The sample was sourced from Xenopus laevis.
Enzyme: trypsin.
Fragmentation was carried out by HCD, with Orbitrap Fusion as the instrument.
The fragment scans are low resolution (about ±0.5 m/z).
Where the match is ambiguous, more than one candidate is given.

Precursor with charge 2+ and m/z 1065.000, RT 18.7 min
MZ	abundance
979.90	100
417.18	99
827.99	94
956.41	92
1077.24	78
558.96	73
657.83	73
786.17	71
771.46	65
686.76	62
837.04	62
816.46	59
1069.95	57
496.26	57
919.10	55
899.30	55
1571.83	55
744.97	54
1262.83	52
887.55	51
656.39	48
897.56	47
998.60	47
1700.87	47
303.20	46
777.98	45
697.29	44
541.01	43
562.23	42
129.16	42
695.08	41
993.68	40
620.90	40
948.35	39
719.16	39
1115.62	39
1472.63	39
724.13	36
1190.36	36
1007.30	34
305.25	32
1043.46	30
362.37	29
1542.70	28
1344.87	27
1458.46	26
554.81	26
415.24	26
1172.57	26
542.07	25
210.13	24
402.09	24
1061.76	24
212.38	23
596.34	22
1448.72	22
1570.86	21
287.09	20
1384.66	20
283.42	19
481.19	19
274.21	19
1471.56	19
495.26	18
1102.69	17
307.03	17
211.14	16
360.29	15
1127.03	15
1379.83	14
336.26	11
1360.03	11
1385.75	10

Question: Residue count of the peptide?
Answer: The peptide has 21 residues.

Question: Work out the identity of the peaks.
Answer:
  303.20 y2
  656.39 y5
  771.46 y6
  899.30 y8
  956.41 y9
  1384.66 y13
  1471.56 y14
  1570.86 y15
  786.17 y15²⁺
  558.96 b6
  816.46 b9
  129.16 y1-H2O
  402.09 a5
  1385.75 y13 iso1

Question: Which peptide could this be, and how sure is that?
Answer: AATGEEVSAEDLGGADLHCRK
Estimated probability: 0.99